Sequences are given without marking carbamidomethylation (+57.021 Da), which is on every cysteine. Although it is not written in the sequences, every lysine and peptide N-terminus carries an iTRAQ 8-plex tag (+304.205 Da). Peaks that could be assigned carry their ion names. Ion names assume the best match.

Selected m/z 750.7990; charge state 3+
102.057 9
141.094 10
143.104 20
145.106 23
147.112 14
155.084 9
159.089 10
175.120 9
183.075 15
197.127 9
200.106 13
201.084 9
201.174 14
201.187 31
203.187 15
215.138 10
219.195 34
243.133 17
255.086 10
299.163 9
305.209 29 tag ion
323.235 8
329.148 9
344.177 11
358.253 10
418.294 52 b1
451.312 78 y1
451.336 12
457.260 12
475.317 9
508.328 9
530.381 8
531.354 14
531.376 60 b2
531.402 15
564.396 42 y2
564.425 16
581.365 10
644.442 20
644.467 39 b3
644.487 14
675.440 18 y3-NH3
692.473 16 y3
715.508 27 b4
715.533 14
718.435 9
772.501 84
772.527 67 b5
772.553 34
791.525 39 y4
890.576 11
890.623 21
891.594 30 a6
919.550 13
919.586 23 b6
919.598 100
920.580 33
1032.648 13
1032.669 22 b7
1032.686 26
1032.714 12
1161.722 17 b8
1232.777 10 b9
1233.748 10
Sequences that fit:
- LLLAGFIEAQVVQLK: very high
Molecular formula: C92[13C]14H180N24[15N]2O26
Calculated mass: 2249.3972 Da
Error: -9.8 ppm
Share of listed intensity explained: 40%
Cleavages seen: 13 of 14
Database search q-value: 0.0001
Protein's organism: Arachis hypogaea
Measured neutral mass: 2249.375 Da

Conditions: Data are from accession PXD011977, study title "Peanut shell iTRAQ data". The analysed material came from Arachis hypogaea. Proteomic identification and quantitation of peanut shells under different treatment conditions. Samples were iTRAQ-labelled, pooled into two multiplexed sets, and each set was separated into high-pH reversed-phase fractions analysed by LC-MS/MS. The sample: run type: fraction series; material: shell; extract: high-pH reversed-phase peptide fraction; itraq channels: mixed treatment conditions. Proteins were digested with trypsin. What were the spectra measured on? TripleTOF 5600.